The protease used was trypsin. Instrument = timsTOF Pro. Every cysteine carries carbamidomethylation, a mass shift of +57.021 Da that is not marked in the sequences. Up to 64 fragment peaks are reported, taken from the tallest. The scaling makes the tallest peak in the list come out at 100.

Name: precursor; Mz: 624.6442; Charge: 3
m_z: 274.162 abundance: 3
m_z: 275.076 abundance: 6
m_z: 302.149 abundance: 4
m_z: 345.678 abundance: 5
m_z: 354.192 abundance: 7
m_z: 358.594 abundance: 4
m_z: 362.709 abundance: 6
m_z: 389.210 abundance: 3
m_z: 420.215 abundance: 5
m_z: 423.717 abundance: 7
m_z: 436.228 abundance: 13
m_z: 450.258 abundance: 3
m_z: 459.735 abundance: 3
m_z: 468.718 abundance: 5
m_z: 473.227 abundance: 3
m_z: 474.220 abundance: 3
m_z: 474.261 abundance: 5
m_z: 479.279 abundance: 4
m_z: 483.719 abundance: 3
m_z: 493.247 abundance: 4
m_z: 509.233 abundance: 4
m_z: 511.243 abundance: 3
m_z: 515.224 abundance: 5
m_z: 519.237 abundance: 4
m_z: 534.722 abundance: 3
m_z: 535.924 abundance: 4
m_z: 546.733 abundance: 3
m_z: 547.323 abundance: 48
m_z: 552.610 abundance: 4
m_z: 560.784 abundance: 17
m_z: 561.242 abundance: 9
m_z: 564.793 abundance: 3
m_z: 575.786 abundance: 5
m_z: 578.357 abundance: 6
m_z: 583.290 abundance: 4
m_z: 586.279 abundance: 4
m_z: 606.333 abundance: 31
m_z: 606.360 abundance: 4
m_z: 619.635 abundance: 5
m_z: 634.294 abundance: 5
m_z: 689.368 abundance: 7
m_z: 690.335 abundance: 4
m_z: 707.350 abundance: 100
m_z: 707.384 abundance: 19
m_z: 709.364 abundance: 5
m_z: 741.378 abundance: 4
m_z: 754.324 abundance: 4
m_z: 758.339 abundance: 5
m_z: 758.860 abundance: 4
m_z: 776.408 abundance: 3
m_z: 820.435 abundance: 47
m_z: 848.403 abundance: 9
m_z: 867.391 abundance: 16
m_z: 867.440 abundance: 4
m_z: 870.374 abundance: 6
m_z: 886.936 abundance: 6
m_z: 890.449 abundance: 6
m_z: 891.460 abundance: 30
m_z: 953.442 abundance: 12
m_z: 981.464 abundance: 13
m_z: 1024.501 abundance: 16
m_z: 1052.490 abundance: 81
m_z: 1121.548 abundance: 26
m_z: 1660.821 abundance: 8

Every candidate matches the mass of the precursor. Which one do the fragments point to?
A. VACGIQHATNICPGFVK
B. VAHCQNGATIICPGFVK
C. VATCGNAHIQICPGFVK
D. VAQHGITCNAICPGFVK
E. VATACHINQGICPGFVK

Answer: D
Number of matched b and y ions: 7 for A, 7 for B, 7 for C, 15 for D and 7 for E.

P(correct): 99%
Peak identities: 547.323 -> y5, 274.162 -> y5²⁺, 707.350 -> y6, 820.435 -> y7, 891.460 -> y8, 690.335 -> y12²⁺, 886.936 -> y16²⁺, 436.228 -> b4, 493.247 -> b5, 606.333 -> b6, 707.384 -> b7, 354.192 -> b7²⁺, 981.464 -> b9, 1052.490 -> b10, 583.290 -> b11²⁺, 689.368 -> b7-H2O, 345.678 -> b7-NH3²⁺, 1024.501 -> a10, 302.149 -> internal PGF